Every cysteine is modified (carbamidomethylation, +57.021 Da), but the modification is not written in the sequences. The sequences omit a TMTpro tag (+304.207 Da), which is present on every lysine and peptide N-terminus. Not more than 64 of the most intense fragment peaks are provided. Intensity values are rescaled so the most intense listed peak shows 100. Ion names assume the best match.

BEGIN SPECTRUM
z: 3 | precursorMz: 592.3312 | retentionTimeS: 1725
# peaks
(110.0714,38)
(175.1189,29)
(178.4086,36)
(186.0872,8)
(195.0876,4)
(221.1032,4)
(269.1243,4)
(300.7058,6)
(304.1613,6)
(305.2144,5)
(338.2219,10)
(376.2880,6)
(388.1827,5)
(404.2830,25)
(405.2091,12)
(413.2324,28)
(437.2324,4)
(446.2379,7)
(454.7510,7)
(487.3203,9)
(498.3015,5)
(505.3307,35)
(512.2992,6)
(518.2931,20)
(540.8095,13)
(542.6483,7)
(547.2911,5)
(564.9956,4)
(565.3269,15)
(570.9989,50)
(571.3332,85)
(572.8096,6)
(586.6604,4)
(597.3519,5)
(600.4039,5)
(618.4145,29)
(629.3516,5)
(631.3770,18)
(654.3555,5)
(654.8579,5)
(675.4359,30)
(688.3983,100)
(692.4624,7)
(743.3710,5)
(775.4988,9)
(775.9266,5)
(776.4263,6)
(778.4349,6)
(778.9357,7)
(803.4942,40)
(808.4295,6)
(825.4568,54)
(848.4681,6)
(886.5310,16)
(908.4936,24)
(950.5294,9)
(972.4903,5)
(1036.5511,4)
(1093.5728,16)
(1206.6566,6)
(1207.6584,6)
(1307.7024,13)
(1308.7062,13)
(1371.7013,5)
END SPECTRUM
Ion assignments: 175.1189 is y1 +R, 304.1613 is y2 +E, 405.2091 is y3 +T, 518.2931 is y4 +L, 631.3770 is y5 +L, 688.3983 is y6 +G, 825.4568 is y7 +H, 413.2324 is y7 2+, 972.4903 is y8 +M[Oxidation], 1371.7013 is y12, 404.2830 is b1 +V, 505.3307 is b2 +T, 618.4145 is b3 +L, 675.4359 is b4 +G, 803.4942 is b5 +Q, 950.5294 is b6 +M[Oxidation], 572.8096 is b8 2+ +HG, 629.3516 is b9 2+ +L, 388.1827 is y3-NH3, 808.4295 is y7-NH3, 908.4936 is y8-CH4SO, 1036.5511 is y9-CH4SO, 1093.5728 is y10-CH4SO, 1206.6566 is y11-CH4SO, 1307.7024 is y12-CH4SO, 487.3203 is b2-H2O, 600.4039 is b3-H2O, 886.5310 is b6-CH4SO, 376.2880 is a1, 775.4988 is a5, 570.9989 is parent-CH4SO 3+, 586.6604 is parent-NH3 3+, 186.0872 is int(GQ), 195.0876 is int(HG), 110.0714 is immonium H, 305.2144 is intact tag, 571.3332 is parent-CH4SO 3+ M+1, 1207.6584 is y11-CH4SO M+1, 1308.7062 is y12-CH4SO M+1
Assignment: VTLGQM[Oxidation]HGLLTER
Estimated confidence: 99%
Calculated monoisotopic mass: 1773.9732 Da; Mass error: -0.8 ppm; Intensity explained: 80%; Bond coverage: 12 of 12; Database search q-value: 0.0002; Order taken from the database: none

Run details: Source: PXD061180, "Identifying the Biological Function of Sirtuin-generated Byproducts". Organism: Homo sapiens. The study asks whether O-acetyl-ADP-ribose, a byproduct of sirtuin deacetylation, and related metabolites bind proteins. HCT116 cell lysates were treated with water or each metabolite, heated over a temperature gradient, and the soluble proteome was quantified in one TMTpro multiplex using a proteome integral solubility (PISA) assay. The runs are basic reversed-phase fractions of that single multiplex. Sample details: strain: HCT116; material: cell lysate; extract: soluble fraction after 48-58 °C heat gradient; multiplexed treatments: water control, O-acetyl-ADP-ribose, ADP-ribose, nicotinamide, NAD, AMP (1 mM each). Digestion of the proteins employed trypsin. Spectra were recorded on Orbitrap Fusion Lumos using HCD fragmentation.